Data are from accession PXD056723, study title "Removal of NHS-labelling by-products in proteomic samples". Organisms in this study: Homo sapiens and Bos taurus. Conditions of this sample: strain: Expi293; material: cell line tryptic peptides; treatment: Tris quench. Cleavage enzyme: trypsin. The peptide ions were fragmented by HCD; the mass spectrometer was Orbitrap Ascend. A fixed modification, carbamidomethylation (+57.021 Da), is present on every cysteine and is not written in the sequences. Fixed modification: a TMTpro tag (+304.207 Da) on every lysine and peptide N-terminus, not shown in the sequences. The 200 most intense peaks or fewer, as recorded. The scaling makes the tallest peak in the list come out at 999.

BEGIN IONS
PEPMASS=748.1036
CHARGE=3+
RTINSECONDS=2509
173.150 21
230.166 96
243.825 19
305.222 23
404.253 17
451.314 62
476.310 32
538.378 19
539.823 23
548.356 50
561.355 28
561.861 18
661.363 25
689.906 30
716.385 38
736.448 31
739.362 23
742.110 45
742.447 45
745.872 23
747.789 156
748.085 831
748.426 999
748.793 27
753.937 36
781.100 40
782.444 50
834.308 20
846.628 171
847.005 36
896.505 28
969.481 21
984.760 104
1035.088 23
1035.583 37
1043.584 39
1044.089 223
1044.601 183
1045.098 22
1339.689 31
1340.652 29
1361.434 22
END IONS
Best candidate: VKDAVEQQGEVK
Match probability: 0.99
Calculated monoisotopic mass: 2241.3150 Da
Precursor error: -11.6 ppm
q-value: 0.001
Protein's organism: Homo sapiens
Precursor neutral mass: 2241.289 Da
Order not shown by the fragments: V1-D3, A4-V5, E6-Q7, E10-V11
Interpreted peaks:
| m/z | ion |
|---|---|
| 451.314 | y1 |
| 476.310 | b3^2 |
| 561.355 | b5^2 |
| 561.861 | b5^2 isotope |
| 689.906 | b7^2 |
| 736.448 | y4 |
| 742.110 | prec-H2O^3 |
| 742.447 | prec-H2O^3 isotope |
| 753.937 | b8^2 |
| 782.444 | b9^2 |
| 896.505 | b11^2 |